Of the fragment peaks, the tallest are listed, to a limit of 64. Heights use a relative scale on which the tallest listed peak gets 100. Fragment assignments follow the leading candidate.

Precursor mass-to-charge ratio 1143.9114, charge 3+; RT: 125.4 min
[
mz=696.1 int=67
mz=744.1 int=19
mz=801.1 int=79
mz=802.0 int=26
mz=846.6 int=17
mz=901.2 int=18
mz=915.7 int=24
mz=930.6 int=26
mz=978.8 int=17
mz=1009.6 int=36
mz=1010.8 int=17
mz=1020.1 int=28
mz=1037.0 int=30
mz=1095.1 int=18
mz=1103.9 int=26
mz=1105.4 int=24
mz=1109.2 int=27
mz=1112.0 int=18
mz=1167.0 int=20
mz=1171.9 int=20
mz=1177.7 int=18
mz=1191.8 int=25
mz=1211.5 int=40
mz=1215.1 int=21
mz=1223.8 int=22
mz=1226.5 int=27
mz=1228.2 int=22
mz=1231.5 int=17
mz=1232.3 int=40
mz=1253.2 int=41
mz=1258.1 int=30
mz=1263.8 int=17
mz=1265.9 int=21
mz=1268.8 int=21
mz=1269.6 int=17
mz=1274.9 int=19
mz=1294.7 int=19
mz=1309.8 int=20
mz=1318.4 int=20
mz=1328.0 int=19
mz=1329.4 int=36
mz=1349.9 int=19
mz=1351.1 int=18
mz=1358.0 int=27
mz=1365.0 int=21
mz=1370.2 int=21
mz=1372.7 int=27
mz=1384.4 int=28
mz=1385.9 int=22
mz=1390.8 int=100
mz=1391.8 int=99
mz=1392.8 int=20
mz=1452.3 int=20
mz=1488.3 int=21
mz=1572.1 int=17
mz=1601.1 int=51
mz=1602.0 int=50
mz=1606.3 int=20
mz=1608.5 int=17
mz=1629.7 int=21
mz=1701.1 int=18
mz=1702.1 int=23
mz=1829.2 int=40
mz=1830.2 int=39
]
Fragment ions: y8+ = 846.6, y9+ = 1009.6, y11+ = 1223.8, y12+ = 1294.7, y13+ = 1391.8, y18+ = 1829.2, y26++ = 1365.0, b11+ = 1171.9, b13+ = 1358.0, b14++ = 744.1, b16+ = 1701.1, b20++ = 1020.1, b24++ = 1211.5, y15+ or b15+ = 1602.0, y13+ iso1 = 1392.8, y18+ iso1 = 1830.2
Leading candidate: SLAEMGLIEKVGEEDVGAPIPAN[Deamidated]VYALTAEGER [medium, 75%]

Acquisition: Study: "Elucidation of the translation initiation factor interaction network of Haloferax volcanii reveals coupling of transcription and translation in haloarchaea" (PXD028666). Organism of origin: Haloferax volcanii. Sample conditions: material: cytoplasmic extract, nickel affinity eluate; extract: His6-tag co-affinity isolation, tryptic digest. Proteolytic enzyme: trypsin. How were the spectra acquired? On LTQ Orbitrap Velos, using CID. Fragment tolerance: 0.5 m/z.